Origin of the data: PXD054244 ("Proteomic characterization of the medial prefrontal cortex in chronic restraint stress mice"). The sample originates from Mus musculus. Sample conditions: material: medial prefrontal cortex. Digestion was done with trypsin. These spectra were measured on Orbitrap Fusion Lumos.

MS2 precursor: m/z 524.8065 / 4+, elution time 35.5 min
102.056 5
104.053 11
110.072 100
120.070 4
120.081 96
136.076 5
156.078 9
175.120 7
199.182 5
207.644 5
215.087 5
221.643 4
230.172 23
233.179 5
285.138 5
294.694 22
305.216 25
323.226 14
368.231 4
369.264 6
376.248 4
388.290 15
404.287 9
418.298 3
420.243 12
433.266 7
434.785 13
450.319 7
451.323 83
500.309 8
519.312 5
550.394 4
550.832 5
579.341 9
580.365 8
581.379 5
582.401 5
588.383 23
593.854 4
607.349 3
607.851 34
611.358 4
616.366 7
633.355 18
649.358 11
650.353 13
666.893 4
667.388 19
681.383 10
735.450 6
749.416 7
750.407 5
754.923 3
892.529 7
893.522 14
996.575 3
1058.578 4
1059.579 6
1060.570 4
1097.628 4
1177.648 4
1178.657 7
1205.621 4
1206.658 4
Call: [+304.2071]-K[+304.2071]MMTGGFFHK[+304.2071], 99%
Modifications: a TMTpro tag on the N-terminus, a TMTpro tag on K1 and a TMTpro tag on K10 | Monoisotopic mass: 2095.1892 Da | Precursor mass error: +3.6 ppm | Intensity explained: 59% | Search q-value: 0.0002 | Organism: Mus musculus | Order taken from the database: none
Peak labels: y1 (451.323), y2 (588.383), y2²⁺ (294.694), y3 (735.450), y3²⁺ (368.231), y6 (996.575), y7 (1097.628), b1²⁺ (369.264), b2²⁺ (434.785), b3²⁺ (500.309), b4²⁺ (550.832), b5²⁺ (579.341), b6²⁺ (607.851), b7²⁺ (681.383), b8²⁺ (754.923), int. FH (285.138), imm(M) (104.053), imm(H) (110.072), imm(F) (120.081), intact tag (305.216)